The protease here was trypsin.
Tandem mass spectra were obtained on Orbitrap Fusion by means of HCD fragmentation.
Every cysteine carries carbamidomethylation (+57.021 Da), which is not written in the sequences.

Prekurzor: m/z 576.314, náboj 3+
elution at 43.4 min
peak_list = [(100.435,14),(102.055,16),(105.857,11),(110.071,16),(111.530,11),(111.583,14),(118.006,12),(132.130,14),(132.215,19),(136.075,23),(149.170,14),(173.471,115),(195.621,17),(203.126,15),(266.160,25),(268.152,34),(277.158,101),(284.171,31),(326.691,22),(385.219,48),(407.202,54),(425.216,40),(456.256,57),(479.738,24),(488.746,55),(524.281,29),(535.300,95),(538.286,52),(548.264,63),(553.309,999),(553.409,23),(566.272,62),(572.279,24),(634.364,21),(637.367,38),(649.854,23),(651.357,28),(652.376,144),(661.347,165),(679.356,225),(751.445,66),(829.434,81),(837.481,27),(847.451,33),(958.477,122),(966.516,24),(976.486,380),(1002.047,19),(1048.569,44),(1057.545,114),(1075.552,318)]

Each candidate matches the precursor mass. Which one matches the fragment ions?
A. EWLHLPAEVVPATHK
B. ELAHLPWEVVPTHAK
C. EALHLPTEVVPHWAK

Option A. b and y ions matched in the spectrum: 16 for A, 11 for B and 0 for C.

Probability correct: 99%
Assigned peaks: {"a1": 102.055, "immonium H": 110.071, "y2-H2O": 266.160, "y5-H2O++": 268.152, "y5++": 277.158, "y2": 284.171, "y6++": 326.691, "y3": 385.219, "int. PATH": 407.202, "y4": 456.256, "b8-H2O++": 479.738, "b8++": 488.746, "y5-H2O": 535.300, "b9++": 538.286, "b4-H2O": 548.264, "y5": 553.309, "b4": 566.272, "y6-H2O": 634.364, "a5": 651.357, "y6": 652.376, "b5-H2O": 661.347, "b5": 679.356, "y7": 751.445, "b7-H2O": 829.434, "b7": 847.451, "b8-H2O": 958.477, "b8": 976.486, "y10": 1048.569, "b9-H2O": 1057.545, "b9": 1075.552}